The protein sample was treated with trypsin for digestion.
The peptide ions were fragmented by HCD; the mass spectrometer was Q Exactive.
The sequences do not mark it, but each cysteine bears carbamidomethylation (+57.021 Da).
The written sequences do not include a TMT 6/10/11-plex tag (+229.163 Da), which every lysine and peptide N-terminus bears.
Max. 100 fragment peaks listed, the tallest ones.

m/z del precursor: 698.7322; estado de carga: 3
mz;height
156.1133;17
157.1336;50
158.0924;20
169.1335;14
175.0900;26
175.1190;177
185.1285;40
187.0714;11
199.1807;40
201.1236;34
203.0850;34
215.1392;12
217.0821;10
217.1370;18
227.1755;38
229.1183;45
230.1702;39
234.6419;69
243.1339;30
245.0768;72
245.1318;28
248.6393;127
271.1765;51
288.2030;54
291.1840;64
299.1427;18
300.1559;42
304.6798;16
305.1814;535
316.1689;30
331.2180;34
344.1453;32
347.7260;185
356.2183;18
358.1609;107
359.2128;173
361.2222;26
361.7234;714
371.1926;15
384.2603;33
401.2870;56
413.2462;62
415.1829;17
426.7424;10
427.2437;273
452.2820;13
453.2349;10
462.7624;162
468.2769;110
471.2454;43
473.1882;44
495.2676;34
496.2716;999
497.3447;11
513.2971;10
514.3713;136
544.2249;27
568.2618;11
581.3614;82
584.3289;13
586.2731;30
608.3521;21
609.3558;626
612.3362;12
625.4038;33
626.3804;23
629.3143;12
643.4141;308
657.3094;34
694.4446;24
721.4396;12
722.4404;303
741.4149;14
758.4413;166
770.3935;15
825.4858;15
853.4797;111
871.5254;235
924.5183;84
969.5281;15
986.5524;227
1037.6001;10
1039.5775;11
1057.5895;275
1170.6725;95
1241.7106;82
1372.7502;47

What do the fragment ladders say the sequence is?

Precursor neutral mass is 2093.175 Da (m/z 698.7322, charge state 3+).

The y series is read from the C-terminus and starts from water plus a proton (19.018):
y1 175.1190: +156.1012 = R
y2 288.2030: +113.0840 = L/I
y3 401.2870: +113.0840 = L/I
y4 514.3713: +113.0843 = L/I
y5 643.4141: +129.0428 = E
y6 758.4413: +115.0272 = D
y7 871.5254: +113.0841 = L/I
y8 986.5524: +115.0270 = D
y9 1057.5895: +71.0371 = A
y10 1170.6725: +113.0830 = L/I
y11 1241.7106: +71.0381 = A
y12 1372.7502: +131.0396 = M
From the last y ion to the whole peptide (MH+): 721.43 = a gap of unknown composition

b series, reading in from the N-terminus, initial value a proton (1.007):
b1 359.2128: +358.2055 = E with the terminal +229.16
b2 496.2716: +137.0588 = H
b3 609.3558: +113.0842 = L/I
b4 722.4404: +113.0846 = L/I
b5 853.4797: +131.0393 = M
b6 924.5183: +71.0386 = A
b7 1037.6001: +113.0818 = L/I

Record: peptide EHLLMALADLDELLIR, matched; mass 2093.176 Da, calculated. These steps cannot tell L from I.

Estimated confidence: 99%
Peak labels:
- 157.13: AL-28 internal
- 158.09: y1-17
- 175.09: MA-28 internal
- 175.12: y1
- 185.13: AL internal
- 187.07: AD internal
- 199.18: LL-28 internal
- 201.12: DL-28 internal
- 203.09: MA internal
- 215.14: EL-28 internal
- 217.08: DE-28 internal
- 217.14: LM-28 internal
- 227.18: LL internal
- 229.12: DL internal
- 230.17: cleaved tag
- 243.13: EL internal
- 245.08: DE internal
- 245.13: LM internal
- 248.64: b2^2
- 271.18: y2-17
- 288.20: y2
- 300.16: LAD internal
- 305.18: b3^2
- 316.17: LMA internal
- 331.22: a1
- 344.15: DLD internal
- 356.22: ELL internal
- 358.16: LDE internal
- 359.21: b1
- 361.72: b4^2
- 371.19: ALAD internal
- 384.26: y3-17
- 401.29: y3
- 415.18: ADLD internal
- 427.24: b5^2
- 462.76: b6^2
- 468.28: a2
- 471.25: LDEL internal
- 473.19: DLDE internal
- 496.27: b2
- 497.34: y4-17
- 514.37: y4
- 581.36: a3
- 609.36: b3
- 612.34: b9^2
- 625.40: y5-18
- 643.41: y5
- 694.44: a4
- 722.44: b4
- 741.41: y6-17
- 758.44: y6
- 825.49: a5
- 853.48: b5
- 871.53: y7
- 924.52: b6
- 969.53: y8-17
- 986.55: y8
- 1037.60: b7
- 1039.58: y9-18
- 1057.59: y9
- 1170.67: y10
- 1241.71: y11
- 1372.75: y12